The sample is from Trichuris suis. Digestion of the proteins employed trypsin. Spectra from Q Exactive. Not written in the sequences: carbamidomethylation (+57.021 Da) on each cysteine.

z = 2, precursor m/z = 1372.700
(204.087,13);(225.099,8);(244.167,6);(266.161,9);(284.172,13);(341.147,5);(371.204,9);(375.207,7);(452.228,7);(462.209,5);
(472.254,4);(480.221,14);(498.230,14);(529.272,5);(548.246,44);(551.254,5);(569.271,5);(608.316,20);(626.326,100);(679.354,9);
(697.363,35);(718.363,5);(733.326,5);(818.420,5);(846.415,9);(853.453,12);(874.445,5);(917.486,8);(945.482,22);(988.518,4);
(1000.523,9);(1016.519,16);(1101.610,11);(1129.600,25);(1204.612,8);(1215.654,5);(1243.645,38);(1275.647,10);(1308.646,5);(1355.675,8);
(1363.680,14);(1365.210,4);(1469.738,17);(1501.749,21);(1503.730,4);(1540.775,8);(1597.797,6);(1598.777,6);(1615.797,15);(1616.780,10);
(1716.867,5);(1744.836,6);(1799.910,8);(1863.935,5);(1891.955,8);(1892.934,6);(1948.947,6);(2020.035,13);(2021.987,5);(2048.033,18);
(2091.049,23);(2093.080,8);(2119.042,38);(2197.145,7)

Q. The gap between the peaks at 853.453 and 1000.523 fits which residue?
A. For a gap of 147.070, the match is phenylalanine (F), with residue mass 147.068.

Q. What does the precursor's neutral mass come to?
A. Result 2743.385 Da; calc: (m/z − 1.00728) × 2.

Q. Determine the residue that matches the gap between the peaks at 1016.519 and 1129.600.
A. The interval measures 113.081 and matches leucine or isoleucine (L/I), residue mass 113.084.

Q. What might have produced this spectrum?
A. FREDGQLVAINPEAGFFGVAPGTSHK
Probability: 99%
Alternative assignments: none in contention

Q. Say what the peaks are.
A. 626.326 = y6 | 548.246 = b4 | 1243.645 = b11 | 697.363 = y7 | 1129.600 = b10 | 945.482 = b8 | 1501.749 = y15 | 608.316 = y6-18 | 2048.033 = b19 | 1469.738 = b13 | 1016.519 = b9 | 1615.797 = y16 | 1363.680 = precursor-18^2+ | 480.221 = int. PGTSH | 284.172 = y2 | 2020.035 = a19 | 853.453 = y9 | 1101.610 = a10 | 1275.647 = y13 | 1000.523 = y10 | 371.204 = y3 | 846.415 = b7 | 266.161 = y2-18 | 679.354 = y7-18 | 1540.775 = b14 | 1799.910 = y18 | 1204.612 = y12 | 225.099 = int. SH | 917.486 = a8 | 2197.145 = y22 | 1948.947 = b18 | 1597.797 = b15 | 733.326 = b6 | 1215.654 = a11 | 529.272 = y5 | 818.420 = a7 | 341.147 = int. NPE | 988.518 = a9 | 472.254 = y4

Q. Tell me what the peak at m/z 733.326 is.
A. At m/z 733.326 the ion is b6, which denotes the first 6 residues (FREDGQ), charge 1+.